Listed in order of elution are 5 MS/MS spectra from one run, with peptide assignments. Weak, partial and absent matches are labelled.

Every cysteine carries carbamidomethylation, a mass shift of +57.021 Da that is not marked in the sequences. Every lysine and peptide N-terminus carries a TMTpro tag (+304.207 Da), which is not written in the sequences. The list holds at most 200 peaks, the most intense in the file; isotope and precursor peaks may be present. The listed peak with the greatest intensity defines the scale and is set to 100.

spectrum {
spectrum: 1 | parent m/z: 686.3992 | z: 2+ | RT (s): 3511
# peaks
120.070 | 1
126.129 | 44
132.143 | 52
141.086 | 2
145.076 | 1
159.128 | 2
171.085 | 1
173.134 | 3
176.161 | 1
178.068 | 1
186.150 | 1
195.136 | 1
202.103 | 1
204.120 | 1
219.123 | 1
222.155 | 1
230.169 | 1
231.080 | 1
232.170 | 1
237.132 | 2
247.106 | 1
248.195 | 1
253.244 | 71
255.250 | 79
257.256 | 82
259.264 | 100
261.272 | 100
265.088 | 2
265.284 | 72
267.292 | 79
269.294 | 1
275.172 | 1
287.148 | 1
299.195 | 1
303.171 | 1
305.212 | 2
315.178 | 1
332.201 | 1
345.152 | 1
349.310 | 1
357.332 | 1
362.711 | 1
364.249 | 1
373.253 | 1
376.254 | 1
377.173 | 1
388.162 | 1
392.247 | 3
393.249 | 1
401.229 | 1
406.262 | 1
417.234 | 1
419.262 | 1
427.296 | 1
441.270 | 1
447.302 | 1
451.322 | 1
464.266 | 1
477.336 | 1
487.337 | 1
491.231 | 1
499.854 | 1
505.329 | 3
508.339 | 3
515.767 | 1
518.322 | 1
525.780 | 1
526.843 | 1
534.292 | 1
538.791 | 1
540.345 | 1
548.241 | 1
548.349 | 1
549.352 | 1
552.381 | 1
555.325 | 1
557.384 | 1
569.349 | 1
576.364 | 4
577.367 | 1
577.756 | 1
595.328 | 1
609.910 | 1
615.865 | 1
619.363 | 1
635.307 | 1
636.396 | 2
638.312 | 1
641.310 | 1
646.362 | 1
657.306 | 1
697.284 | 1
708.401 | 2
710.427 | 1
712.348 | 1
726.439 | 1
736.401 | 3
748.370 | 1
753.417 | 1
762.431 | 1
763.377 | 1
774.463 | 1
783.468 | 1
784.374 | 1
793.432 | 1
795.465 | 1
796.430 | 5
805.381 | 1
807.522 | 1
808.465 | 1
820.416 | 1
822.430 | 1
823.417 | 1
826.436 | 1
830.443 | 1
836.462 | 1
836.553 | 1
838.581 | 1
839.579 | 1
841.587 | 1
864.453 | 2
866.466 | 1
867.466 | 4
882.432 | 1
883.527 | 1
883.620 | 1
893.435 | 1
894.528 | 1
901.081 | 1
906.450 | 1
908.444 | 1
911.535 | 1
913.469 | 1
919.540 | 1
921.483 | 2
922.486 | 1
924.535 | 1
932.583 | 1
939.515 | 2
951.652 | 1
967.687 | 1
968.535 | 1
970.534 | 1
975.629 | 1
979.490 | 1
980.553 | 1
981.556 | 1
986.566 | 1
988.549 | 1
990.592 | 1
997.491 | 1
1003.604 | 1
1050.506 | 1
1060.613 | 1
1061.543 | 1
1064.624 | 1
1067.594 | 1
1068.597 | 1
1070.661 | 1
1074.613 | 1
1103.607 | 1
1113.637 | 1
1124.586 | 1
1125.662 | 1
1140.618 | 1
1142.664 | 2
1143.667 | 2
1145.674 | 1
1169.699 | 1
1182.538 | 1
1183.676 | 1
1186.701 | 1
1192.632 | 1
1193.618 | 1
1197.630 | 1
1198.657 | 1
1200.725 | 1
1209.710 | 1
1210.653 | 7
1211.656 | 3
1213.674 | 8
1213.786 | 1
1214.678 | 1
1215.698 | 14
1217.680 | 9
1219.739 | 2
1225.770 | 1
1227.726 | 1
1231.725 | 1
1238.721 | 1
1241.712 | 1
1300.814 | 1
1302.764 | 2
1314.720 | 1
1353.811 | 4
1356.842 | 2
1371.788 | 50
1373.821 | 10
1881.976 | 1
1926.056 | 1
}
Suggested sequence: SLACQGK (moderate, 80%)
Interpreted peaks:
126.129: reporter ion
132.143: reporter ion
305.212: whole tag
364.249: a(1)
392.247: b(1)
393.249: b(1)+i
451.322: y(1)
477.336: a(2)
505.329: b(2)
508.339: y(2)
576.364: b(3)
577.367: b(3)+i
619.363: y(3)-17
636.396: y(3)
708.401: a(4)
736.401: b(4)
796.430: y(4)
836.462: a(5)
864.453: b(5)
867.466: y(5)
921.483: b(6)
922.486: b(6)+i
980.553: y(6)
981.556: y(6)+i
1371.788: parent

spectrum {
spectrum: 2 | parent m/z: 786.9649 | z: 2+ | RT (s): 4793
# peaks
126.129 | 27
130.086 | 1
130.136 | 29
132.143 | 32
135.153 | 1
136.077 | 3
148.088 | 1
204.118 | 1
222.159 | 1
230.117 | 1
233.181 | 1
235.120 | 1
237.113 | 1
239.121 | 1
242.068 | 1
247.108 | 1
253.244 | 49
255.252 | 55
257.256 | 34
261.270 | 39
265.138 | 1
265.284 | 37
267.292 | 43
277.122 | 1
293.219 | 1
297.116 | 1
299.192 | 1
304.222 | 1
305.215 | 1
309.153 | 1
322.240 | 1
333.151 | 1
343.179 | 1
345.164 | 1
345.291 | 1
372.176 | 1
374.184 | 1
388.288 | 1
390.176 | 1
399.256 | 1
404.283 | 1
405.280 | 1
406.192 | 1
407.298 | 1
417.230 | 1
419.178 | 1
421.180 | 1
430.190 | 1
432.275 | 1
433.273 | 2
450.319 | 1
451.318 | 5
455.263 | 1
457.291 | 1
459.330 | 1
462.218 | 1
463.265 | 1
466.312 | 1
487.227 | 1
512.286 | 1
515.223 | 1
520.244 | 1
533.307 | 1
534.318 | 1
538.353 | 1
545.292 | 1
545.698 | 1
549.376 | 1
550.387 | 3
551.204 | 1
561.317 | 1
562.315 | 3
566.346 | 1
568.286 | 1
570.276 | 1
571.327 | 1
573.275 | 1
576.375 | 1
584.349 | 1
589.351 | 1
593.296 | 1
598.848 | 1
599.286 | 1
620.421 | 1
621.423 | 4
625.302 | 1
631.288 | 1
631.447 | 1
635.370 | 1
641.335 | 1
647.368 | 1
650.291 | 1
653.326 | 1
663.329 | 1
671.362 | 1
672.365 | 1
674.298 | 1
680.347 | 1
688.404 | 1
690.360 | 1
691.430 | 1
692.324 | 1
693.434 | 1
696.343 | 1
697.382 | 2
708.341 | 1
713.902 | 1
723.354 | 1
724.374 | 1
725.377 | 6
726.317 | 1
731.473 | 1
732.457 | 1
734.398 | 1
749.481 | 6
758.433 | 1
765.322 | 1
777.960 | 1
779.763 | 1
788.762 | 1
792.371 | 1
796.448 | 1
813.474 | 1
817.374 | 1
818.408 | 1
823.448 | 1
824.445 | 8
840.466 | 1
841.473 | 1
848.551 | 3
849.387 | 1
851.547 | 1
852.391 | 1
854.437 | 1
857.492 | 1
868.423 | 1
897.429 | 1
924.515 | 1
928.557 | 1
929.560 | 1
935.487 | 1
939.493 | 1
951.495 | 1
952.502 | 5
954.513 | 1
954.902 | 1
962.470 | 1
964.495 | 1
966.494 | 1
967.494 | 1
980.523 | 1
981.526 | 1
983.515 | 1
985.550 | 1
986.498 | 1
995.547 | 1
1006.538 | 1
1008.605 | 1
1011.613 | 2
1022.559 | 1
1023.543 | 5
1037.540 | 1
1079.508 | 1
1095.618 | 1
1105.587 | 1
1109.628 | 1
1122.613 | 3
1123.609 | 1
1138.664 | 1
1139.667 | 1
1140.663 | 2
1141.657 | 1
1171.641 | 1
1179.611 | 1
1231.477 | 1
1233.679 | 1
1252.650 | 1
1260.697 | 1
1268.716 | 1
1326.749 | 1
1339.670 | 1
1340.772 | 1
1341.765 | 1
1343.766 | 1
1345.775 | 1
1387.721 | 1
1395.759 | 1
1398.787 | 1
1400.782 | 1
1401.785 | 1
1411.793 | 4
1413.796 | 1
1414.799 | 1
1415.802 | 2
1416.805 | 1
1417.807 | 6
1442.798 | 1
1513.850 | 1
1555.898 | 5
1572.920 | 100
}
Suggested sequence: QEYVQAVK (strong, 90%)
Modifications: only the fixed ones
Calculated mass: 1571.9168 Da
Precursor mass error: -1.0 ppm
Interpreted peaks:
126.129: reporter ion
130.136: reporter ion
132.143: reporter ion
135.153: reporter ion
136.077: immonium Y
305.215: whole tag
405.280: a(1)
433.273: b(1)
451.318: y(1)
534.318: a(2)
545.292: b(2)-17
550.387: y(2)
562.315: b(2)
621.423: y(3)
697.382: a(3)
725.377: b(3)
731.473: y(4)-18
732.457: y(4)-17
749.481: y(4)
777.960: parent-18^2
796.448: a(4)
824.445: b(4)
848.551: y(5)
924.515: a(5)
952.502: b(5)
995.547: a(6)
1011.613: y(6)
1023.543: b(6)
1105.587: b(7)-17
1122.613: b(7)
1123.609: b(7)+i
1140.663: y(7)
1141.657: y(7)+i
1572.920: parent

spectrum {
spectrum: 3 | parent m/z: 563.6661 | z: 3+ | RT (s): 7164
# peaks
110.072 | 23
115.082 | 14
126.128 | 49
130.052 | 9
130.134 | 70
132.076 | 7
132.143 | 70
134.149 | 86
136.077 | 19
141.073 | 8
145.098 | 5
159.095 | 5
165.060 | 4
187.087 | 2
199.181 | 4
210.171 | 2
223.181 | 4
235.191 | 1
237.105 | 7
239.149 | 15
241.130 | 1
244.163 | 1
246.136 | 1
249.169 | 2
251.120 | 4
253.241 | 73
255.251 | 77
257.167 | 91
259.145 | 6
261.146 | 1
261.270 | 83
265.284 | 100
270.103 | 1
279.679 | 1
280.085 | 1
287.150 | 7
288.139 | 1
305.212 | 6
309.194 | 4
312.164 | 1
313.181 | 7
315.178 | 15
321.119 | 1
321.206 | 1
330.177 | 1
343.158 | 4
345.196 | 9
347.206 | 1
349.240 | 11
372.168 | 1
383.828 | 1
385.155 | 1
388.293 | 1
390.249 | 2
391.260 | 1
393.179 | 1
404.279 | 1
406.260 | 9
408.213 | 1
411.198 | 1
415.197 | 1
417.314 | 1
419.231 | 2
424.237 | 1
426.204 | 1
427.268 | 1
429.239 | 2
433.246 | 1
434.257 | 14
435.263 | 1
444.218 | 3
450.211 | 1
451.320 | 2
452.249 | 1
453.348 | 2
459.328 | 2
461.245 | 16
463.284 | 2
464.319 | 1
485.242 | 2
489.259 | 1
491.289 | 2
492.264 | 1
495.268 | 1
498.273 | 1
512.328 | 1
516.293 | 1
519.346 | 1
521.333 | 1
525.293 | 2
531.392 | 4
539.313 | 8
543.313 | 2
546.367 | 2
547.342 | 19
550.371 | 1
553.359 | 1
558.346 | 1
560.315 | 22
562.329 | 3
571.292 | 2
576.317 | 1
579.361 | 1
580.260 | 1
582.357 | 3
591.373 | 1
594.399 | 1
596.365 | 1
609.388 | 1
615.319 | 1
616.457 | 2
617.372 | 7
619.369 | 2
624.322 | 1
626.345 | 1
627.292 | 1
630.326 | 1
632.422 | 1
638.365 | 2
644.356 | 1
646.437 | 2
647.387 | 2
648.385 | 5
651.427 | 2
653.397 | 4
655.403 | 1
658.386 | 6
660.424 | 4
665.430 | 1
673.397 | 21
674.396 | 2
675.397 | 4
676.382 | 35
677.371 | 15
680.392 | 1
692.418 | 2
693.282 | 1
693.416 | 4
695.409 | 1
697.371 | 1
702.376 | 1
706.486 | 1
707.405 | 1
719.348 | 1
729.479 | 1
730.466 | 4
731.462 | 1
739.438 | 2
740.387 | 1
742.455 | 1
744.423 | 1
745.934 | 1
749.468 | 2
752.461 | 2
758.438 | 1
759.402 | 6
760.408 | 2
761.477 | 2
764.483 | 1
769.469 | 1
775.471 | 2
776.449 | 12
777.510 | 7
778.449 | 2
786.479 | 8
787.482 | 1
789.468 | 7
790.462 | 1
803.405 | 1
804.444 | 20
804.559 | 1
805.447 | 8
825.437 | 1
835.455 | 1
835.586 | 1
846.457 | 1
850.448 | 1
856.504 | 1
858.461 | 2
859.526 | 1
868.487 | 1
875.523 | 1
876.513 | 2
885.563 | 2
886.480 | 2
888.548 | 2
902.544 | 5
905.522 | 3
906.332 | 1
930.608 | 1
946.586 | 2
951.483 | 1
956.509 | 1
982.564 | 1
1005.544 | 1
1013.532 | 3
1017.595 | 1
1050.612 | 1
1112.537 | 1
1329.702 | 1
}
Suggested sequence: EIEQVILVGGATR (very strong, 99%)
Modifications: only the fixed ones
Calculated mass: 1687.9793 Da
Precursor mass error: -1.7 ppm
Interpreted peaks:
126.128: reporter ion
130.134: reporter ion
132.143: reporter ion
134.149: reporter ion
259.145: y(2)-17
305.212: whole tag
330.177: y(3)-17
347.206: y(3)
406.260: a(1)
434.257: b(1)
435.263: b(1)+i
444.218: y(5)-17
461.245: y(5)
519.346: a(2)
547.342: b(2)
560.315: y(6)
619.369: y(12)-18^2
648.385: a(3)
673.397: y(7)
674.396: y(7)+i
676.382: b(3)
776.449: a(4)
786.479: y(8)
787.482: y(8)+i
804.444: b(4)
805.447: b(4)+i
885.563: y(9)
886.480: b(5)-17

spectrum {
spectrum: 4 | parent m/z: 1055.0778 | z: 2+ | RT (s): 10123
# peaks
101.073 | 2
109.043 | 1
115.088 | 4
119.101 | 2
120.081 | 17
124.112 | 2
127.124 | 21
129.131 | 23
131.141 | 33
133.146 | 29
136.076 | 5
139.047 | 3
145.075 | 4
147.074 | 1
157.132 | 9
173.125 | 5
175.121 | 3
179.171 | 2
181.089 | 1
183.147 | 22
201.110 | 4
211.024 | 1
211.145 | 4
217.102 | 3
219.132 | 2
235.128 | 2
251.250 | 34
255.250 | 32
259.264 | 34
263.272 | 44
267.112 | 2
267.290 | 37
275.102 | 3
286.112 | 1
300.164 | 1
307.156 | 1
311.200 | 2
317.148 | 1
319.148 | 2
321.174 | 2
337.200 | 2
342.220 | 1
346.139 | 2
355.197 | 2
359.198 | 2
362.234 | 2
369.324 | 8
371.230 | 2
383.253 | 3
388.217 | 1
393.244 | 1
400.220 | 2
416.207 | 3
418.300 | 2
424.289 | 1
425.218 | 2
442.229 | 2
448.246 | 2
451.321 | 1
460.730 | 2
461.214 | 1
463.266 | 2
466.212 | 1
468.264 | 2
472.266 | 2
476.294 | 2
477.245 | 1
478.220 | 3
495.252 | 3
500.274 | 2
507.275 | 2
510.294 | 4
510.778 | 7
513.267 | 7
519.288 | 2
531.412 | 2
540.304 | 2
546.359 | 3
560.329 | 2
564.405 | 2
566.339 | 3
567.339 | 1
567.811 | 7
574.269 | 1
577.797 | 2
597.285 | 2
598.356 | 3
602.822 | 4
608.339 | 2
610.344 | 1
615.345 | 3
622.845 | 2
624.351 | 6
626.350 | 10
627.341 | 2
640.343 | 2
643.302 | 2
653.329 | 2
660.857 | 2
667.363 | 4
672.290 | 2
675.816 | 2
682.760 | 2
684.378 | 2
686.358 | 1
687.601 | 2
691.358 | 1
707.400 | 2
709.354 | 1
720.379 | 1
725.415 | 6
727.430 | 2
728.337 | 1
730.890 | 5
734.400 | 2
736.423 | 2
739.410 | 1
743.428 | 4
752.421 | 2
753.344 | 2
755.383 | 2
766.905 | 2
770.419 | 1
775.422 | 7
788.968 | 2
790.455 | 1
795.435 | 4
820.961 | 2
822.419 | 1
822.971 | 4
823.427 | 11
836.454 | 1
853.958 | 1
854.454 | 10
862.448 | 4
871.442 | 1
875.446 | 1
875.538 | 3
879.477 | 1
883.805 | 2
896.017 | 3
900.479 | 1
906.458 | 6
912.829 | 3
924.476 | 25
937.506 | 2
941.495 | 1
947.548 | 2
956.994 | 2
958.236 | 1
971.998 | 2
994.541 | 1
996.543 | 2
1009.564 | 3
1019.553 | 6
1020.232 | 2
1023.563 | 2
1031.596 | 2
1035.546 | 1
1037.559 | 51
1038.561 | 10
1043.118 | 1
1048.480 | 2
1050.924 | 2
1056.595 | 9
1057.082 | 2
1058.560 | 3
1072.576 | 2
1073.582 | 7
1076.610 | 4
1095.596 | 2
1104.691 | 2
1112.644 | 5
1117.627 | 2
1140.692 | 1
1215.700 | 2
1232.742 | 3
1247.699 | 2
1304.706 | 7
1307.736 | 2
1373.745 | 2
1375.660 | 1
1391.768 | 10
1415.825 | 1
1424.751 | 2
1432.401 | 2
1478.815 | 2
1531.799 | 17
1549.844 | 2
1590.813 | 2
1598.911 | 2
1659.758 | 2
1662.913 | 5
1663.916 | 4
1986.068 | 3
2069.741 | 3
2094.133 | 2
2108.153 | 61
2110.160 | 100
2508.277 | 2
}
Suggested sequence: GADFQTLPIGSSAIVESL (moderate, 80%)
Interpreted peaks:
120.081: immonium F
127.124: reporter ion
129.131: reporter ion
131.141: reporter ion
133.146: reporter ion
219.132: y(2)
355.197: internal PIGS
362.234: b(1)
371.230: internal SAIV
442.229: internal PIGSS
513.267: internal PIGSSA
560.329: y(5)
795.435: a(5)
823.427: b(5)
862.448: y(9)
906.458: b(6)-18
924.476: b(6)
1009.564: a(7)
1019.553: b(7)-18
1037.559: b(7)
1038.561: b(7)+i
1072.576: y(11)
1247.699: b(9)
1304.706: b(10)
1373.745: b(11)-18
1391.768: b(11)
1531.799: b(13)-18
1549.844: b(13)
1662.913: b(14)
1663.916: b(14)+i

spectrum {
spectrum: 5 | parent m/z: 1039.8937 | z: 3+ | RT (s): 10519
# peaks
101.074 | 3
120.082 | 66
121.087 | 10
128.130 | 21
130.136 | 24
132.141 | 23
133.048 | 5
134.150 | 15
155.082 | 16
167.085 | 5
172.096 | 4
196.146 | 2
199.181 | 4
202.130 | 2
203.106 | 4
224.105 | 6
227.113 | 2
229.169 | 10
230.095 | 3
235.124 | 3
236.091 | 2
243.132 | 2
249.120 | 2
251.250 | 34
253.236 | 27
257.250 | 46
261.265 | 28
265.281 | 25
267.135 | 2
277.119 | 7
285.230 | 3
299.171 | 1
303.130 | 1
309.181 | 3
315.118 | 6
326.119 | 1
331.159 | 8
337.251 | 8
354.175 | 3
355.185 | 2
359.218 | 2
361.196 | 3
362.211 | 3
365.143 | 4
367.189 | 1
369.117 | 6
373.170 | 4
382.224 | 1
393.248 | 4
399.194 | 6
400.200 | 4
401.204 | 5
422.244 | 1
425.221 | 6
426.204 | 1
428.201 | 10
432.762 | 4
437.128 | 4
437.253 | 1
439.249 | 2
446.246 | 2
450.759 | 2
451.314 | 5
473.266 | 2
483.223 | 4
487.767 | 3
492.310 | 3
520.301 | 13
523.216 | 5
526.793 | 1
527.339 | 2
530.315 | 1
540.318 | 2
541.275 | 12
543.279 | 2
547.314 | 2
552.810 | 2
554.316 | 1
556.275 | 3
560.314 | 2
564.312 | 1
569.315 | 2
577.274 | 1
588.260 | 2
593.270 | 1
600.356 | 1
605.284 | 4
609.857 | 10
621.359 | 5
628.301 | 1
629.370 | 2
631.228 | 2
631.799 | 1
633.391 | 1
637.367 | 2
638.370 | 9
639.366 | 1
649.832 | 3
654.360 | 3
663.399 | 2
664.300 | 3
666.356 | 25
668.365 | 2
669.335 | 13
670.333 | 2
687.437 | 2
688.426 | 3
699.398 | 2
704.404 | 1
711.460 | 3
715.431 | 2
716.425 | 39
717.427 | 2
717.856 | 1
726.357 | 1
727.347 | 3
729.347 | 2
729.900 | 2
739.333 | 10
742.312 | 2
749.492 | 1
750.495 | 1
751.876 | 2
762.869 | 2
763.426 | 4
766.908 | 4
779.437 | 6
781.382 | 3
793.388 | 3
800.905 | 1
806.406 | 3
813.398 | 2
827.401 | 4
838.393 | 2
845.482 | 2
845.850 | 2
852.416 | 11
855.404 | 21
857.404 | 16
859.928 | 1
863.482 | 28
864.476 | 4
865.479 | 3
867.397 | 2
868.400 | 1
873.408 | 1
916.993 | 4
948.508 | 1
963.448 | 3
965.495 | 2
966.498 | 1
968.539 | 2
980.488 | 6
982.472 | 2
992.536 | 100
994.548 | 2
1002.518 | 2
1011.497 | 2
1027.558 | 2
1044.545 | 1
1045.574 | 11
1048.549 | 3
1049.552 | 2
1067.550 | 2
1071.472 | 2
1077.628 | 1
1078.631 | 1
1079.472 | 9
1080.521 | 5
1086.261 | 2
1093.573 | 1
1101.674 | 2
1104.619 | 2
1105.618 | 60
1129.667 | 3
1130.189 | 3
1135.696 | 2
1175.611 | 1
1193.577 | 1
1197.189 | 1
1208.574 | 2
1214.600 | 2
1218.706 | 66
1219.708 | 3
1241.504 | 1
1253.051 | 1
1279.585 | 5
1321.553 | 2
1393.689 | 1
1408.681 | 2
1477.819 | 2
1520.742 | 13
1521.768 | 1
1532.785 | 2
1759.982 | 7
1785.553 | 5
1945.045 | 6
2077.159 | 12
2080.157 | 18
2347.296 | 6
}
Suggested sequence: NTPVFELLPCGIIQGEPGAQAQLITF (strong, 90%)
Modifications: only the fixed ones
Calculated mass: 3116.6541 Da
Precursor mass error: +1.7 ppm
Source protein: Aladin (Aaas, G3HV48)
Interpreted peaks:
120.082: immonium F
121.087: immonium F+i
128.130: reporter ion
130.136: reporter ion
132.141: reporter ion
134.150: reporter ion
249.120: y(2)-18
267.135: y(2)
299.171: internal IQG
354.175: internal PGAQ
362.211: y(3)-18
492.310: a(2)
520.301: b(2)
541.275: internal PCGII
621.359: y(5)
669.335: internal PCGIIQ
670.333: internal PCGIIQ+i
688.426: a(4)
699.398: b(4)-17
716.425: b(4)
717.427: b(4)+i
845.482: b(5)-18
863.482: b(5)
948.508: y(9)
992.536: b(6)
1027.558: y(10)-18
1045.574: y(10)
1077.628: a(7)
1078.631: a(7)+i
1105.618: b(7)
1214.600: y(12)-17
1218.706: b(8)
1219.708: b(8)+i
1532.785: b(11)

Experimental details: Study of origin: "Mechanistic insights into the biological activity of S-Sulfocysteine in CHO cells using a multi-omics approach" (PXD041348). The biological material was derived from Cricetulus griseus. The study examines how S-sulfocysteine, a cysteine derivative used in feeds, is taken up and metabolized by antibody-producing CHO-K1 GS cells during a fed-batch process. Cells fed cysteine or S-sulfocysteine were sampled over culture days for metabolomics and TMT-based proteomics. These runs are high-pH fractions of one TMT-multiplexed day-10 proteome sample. Sample details: run type: fraction series; strain: CHO-K1 GS; material: cells; extract: tryptic peptides, high pH reversed-phase fraction; fraction: fraction 3. For digestion, trypsin was used. The spectra were recorded on timsTOF Pro.